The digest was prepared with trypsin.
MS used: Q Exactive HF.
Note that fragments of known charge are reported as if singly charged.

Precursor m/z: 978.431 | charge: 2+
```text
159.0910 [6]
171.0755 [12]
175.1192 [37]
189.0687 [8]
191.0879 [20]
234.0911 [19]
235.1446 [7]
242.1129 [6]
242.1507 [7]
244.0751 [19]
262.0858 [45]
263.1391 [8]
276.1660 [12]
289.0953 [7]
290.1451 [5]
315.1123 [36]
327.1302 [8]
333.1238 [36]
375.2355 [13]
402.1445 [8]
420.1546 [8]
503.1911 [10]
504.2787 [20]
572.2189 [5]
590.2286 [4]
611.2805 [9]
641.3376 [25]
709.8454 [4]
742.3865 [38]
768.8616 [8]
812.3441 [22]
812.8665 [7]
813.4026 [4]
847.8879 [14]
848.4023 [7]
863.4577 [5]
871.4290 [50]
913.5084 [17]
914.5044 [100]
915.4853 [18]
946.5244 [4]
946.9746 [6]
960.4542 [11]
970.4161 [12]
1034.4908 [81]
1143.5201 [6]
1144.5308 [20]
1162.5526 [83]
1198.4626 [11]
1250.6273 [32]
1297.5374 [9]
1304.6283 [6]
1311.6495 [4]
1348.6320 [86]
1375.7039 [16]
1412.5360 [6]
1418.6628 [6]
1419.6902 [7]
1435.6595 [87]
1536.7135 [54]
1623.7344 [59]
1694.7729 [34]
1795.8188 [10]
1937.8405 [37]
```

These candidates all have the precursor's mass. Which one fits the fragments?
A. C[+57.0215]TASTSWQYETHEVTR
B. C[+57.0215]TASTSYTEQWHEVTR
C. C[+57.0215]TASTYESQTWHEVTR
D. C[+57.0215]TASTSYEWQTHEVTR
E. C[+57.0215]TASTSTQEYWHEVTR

A: C[+57.0215]TASTSWQYETHEVTR. In terms of matched b and y ions, the counts are 20 for A, 16 for B, 15 for C, 17 for D and 16 for E.

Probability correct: 99%
Peak identities: y11 at 1435.6595 | y10 at 1348.6320 | y9 at 1162.5526 | y8 at 1034.4908 | y13 at 1623.7344 | y12 at 1536.7135 | y7 at 871.4290 | b2 at 262.0858 | y6 at 742.3865 | y1 at 175.1192 | b3 at 333.1238 | b3-H2O at 315.1123 | y14 at 1694.7729 | y5 at 641.3376 | y4 at 504.2787 | y9-H2O at 1144.5308 | b2-H2O at 244.0751 | a2 at 234.0911 | y14++ at 847.8879 | y3 at 375.2355 | y2 at 276.1660 | y15 at 1795.8188 | b5-H2O at 503.1911 | y12++ at 768.8616 | b4-H2O at 402.1445 | b4 at 420.1546 | Imm-W at 159.0910 | b6-H2O at 590.2286